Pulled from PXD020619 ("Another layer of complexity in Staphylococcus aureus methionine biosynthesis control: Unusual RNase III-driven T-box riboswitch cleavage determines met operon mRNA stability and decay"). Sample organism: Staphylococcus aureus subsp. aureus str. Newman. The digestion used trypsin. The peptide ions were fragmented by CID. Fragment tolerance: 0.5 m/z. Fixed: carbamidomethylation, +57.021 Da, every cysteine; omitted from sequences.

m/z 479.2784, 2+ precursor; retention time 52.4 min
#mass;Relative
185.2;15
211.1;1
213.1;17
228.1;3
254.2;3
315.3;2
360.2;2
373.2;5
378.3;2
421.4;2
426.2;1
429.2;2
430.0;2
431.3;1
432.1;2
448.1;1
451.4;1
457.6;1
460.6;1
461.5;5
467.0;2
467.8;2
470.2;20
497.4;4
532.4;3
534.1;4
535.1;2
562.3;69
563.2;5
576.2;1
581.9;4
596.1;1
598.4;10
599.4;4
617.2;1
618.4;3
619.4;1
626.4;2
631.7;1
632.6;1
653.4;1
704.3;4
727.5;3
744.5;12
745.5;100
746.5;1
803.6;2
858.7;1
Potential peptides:
- VIFTQDVK(+8.01) - 0.99
Chemical formula: C38[13C]6H72N8[15N]2O13; Intensity explained: 58%; Cleavages seen: 4 of 7; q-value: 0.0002; Taxon: Staphylococcus aureus; Observed mass: 956.542 Da
Peak annotations: 185.2 -> a2 | 213.1 -> b2 | 254.2 -> y2 | 360.2 -> b3 | 373.2 -> y6(2+) | 461.5 -> b4 | 470.2 -> prec-H2O(2+) | 497.4 -> y4 | 598.4 -> y5 | 599.4 -> y5+i | 704.3 -> b6 | 727.5 -> y6-H2O | 745.5 -> y6 | 746.5 -> y6+i